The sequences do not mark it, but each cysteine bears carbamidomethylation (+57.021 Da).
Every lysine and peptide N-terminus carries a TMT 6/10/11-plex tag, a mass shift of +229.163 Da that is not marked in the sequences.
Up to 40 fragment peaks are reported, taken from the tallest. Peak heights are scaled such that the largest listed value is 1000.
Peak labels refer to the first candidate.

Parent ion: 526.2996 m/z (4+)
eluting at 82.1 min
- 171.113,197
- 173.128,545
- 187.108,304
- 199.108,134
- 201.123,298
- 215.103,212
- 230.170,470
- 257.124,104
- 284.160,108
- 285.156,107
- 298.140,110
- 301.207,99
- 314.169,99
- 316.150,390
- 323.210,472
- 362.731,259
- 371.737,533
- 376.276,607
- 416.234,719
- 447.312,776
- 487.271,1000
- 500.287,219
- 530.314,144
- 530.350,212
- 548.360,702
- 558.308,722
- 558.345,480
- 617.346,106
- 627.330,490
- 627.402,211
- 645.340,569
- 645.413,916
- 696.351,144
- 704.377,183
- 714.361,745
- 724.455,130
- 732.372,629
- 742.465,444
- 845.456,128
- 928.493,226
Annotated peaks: 171.113 [int. TP-CO], 173.128 [int. SL-CO], 187.108 [int. VD-CO], 199.108 [int. TP], 201.123 [int. SL], 215.103 [int. VD], 230.170 [intact tag], 298.140 [int. TVD-H2O], 301.207 [b1], 314.169 [int. VDV], 316.150 [int. TVD], 323.210 [y4^2], 362.731 [y5-H2O^2], 371.737 [y5^2], 376.276 [y1], 416.234 [b2], 447.312 [y2], 487.271 [b3], 530.314 [a4], 530.350 [y3-H2O], 548.360 [y3], 558.308 [b4], 617.346 [a5], 627.330 [b5-H2O], 627.402 [y4-H2O], 645.340 [b5], 645.413 [y4], 704.377 [a6], 714.361 [b6-H2O], 724.455 [y5-H2O], 732.372 [b6], 742.465 [y5], 845.456 [b7], 928.493 [b8-H2O]
Candidate: ADAASSLTVDVTPPTAK
How sure: high, 99%
Lower-ranked matches: -
Modifications: only the fixed ones; Precursor error: +1.0 ppm; Matched intensity: 92%; Bonds covered: 12 of 16; Protein: Golgi reassembly-stacking protein 2 (GORASP2, Q9H8Y8); Location: 404-420; Species: Homo sapiens; Precursor neutral mass: 2101.169 Da

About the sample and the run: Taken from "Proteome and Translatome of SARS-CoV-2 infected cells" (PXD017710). Sample: Homo sapiens. Conditions of this sample: run type: fraction series; material: cells; fraction: 4. The enzyme used for digestion was trypsin. Peptides were fragmented with HCD and the spectra were recorded on Q Exactive HF.